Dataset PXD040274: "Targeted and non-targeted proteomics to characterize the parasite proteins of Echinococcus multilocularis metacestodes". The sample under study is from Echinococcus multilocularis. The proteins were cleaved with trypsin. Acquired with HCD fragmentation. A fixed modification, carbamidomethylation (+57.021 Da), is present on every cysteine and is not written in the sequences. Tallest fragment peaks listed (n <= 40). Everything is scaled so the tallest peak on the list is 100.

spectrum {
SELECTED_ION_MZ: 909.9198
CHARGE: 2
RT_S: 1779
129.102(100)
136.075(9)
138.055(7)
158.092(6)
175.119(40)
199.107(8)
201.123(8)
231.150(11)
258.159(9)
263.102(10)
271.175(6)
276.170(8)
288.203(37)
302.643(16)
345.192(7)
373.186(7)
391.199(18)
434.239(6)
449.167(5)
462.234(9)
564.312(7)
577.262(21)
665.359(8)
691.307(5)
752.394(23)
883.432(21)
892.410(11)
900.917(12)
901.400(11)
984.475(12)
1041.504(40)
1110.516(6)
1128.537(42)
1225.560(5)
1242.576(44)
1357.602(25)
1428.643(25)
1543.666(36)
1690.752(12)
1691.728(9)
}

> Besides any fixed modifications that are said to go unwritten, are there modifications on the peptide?
No, nothing to report.

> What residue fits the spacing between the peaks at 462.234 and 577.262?
A gap of 115.028 fits aspartate (D), residue mass 115.027.

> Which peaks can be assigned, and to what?
175.12 = y1+; 288.20 = y2+; 564.31 = y4+; 665.36 = y5+; 752.39 = y6+; 883.43 = y7+; 984.48 = y8+; 1041.50 = y9+; 1128.54 = y10+; 1242.58 = y11+; 1357.60 = y12+; 1428.64 = y13+; 1543.67 = y14+; 1690.75 = y15+; 276.17 = b2+; 391.20 = b3+; 462.23 = b4+; 577.26 = b5+; 691.31 = b6+; 158.09 = y1-NH3+; 271.18 = y2-NH3+; 1110.52 = y10-H2O+; 1225.56 = y11-NH3+; 258.16 = b2-H2O+; 373.19 = b3-H2O+; 434.24 = a4+; 900.92 = precursor-H2O++; 901.40 = precursor-NH3++; 263.10 = FD internal; 449.17 = FDAD internal

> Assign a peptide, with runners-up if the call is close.
KFDADNSGTMSTFELR
Confidence: 99%

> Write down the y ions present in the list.
y1, y2, y4, y5, y6, y7, y8, y9, y10, y11, y12, y13, y14 and y15.

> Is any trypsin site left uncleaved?
No cut occurred after K1, so the count is 1.

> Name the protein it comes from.
Calpain A (EmuJ_000911200, A0A068Y9K5), residues 741 to 756.